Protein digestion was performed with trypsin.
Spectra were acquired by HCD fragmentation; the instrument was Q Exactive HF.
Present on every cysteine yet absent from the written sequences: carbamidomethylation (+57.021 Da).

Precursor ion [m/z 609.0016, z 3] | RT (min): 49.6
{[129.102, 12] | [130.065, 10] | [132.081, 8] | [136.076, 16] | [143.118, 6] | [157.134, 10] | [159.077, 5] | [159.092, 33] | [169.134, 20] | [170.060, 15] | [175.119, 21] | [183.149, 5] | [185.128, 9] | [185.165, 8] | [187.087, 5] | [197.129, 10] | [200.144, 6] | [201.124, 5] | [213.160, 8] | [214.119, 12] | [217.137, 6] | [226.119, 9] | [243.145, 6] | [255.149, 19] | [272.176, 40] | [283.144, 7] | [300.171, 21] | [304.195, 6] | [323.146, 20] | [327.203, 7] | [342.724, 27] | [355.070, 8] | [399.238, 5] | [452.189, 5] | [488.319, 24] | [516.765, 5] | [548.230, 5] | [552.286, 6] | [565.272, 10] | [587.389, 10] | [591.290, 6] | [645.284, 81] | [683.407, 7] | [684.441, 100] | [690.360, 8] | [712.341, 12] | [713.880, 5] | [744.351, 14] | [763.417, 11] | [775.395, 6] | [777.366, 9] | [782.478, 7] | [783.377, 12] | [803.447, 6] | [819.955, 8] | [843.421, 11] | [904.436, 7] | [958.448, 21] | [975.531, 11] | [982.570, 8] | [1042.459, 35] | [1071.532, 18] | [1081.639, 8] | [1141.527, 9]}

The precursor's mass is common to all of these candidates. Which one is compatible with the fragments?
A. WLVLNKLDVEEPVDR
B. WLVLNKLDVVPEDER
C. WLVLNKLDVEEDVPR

The peptide is WLVLNKLDVVPEDER (B). b and y ions matched: 12 for A, 15 for B and 13 for C.

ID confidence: 99%
Peak identities:
645.28  y5+
272.18  a2+
159.09  imm. W
300.17  b2+
958.45  y8+
175.12  y1+
323.15  y5++
1071.53  y9+
744.35  y6+
763.42  y13++
843.42  y7+
982.57  b8+
1081.64  b9+
819.96  y14++
327.20  internal VLN
713.88  y12++
548.23  y4+
399.24  b3+